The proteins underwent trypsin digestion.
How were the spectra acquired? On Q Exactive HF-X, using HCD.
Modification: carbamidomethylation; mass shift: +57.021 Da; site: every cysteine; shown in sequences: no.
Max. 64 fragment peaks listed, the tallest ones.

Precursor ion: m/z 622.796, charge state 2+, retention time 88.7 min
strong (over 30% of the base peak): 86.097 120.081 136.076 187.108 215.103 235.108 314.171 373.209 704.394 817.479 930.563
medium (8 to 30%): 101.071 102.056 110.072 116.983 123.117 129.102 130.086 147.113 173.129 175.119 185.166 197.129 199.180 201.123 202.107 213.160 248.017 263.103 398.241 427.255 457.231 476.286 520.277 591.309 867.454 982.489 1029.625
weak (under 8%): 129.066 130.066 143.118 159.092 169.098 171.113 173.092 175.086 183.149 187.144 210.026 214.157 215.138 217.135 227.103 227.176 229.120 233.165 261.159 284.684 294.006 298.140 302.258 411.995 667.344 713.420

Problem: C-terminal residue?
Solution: Lysine, K.

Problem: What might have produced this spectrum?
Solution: DFDSLFFPEK
Est. probability: 0.99
Lower-ranked matches: -

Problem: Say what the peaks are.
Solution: immonium L/I 86.097, immonium E 102.056, immonium F 120.081, y_1-H2O 129.102, y_1-NH3 130.086, y_1 147.113, a_2 235.108, b_2 263.103, y_3 373.209, y_4 520.277, y_5 667.344, y_7 867.454, y_8 982.489
Probably mixed in: DVVILLDSITR [z=2] - y_1 175.119, b_2 215.103, b_3 314.171, b_4 427.255, y_4 476.286, y_5 591.309, y_6 704.394, y_7 817.479, y_8 930.563, y_9 1029.625